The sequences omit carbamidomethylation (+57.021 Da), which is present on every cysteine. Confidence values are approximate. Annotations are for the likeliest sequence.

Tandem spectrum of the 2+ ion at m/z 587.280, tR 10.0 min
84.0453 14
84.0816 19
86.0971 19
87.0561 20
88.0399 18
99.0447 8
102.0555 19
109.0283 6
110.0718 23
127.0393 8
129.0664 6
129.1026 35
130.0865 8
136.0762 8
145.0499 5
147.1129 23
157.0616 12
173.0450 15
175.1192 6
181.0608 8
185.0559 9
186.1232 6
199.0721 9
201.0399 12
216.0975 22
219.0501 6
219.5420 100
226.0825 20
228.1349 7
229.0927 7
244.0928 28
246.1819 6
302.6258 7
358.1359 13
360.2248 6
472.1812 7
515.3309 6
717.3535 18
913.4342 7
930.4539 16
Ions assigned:
147.1129: y1
246.1819: y2
360.2248: y3
717.3535: y6
244.0928: b2
358.1359: b3
129.1026: y1-H2O
130.0865: y1-NH3
913.4342: y8-NH3
226.0825: b2-H2O
87.0561: a1
216.0975: a2
472.1812: internal NNEN
84.0453: immonium E-H2O
84.0816: immonium K-NH3
102.0555: immonium E
Putative peptide: NENVNNENVK
Match confidence: 99%
PTMs: none | Monoisotopic mass: 1172.5422 Da | Explained intensity: 45% | Backbone bonds with an ion: 6 of 9 | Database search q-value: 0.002 | Observed mass: 1172.545 Da | Order not fixed by the main ion series: N1-E2, N5-E7

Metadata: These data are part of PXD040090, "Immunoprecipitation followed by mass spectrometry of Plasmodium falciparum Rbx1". This one is from Plasmodium falciparum 3D7. Interaction partners of the Plasmodium falciparum RING-box protein Rbx1 were identified by Myc-Trap immunoprecipitation from parasites episomally expressing myc-tagged PfRbx1. Wild type D10 parasites processed the same way served as the control, with three experiments each. Sample details: genotype: episomal PfRbx1-myc expression; treatment: Myc-Trap immunoprecipitation; extract: anti-Myc immunoprecipitate eluate. The protein sample was treated with trypsin for digestion. The mass spectrometer used was Q Exactive HF, with HCD as the fragmentation method.